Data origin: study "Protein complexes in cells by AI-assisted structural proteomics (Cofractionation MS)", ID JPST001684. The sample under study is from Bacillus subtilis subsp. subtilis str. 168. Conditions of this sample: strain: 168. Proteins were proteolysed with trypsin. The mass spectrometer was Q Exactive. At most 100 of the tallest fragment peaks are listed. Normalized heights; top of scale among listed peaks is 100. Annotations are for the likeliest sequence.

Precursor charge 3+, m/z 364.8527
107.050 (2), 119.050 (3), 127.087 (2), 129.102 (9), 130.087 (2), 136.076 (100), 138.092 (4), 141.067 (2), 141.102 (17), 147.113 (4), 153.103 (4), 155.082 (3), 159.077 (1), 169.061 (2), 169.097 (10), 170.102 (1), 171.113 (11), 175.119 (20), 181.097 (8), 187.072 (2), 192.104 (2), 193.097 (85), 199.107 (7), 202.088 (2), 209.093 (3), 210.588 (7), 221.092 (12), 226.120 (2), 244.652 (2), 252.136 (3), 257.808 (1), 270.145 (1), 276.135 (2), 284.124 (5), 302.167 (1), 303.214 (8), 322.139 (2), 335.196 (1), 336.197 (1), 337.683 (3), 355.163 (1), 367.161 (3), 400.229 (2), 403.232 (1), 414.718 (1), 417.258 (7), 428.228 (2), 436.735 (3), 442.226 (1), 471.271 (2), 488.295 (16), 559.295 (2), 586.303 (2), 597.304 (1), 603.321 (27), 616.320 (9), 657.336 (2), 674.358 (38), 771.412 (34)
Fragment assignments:
- 175.119: y1 +R
- 303.214: y2 +K
- 417.258: y3 +N
- 488.295: y4 +A
- 244.652: y4++
- 603.321: y5 +D
- 302.167: y5++
- 674.358: y6 +A
- 337.683: y6++
- 771.412: y7 +P
- 257.808: y7+++
- 436.735: y8++ +T
- 221.092: b2 +GY
- 322.139: b3 +T
- 400.229: y3-NH3
- 471.271: y4-NH3
- 586.303: y5-NH3
- 657.336: y6-NH3
- 193.097: a2
- 141.102: internal PA-CO
- 159.077: internal AD-CO
- 169.097: internal PA
- 171.113: internal TP-CO
- 181.097: internal TP-H2O
- 187.072: internal AD
- 199.107: internal TP
- 252.136: internal TPA-H2O
- 270.145: internal TPA
- 284.124: internal PAD
- 355.163: internal PADA
- 136.076: immonium Y
- 170.102: internal PA M+1
Best match: GYTPADANKR - secure
PTMs: none
Bond coverage: 8 of 9
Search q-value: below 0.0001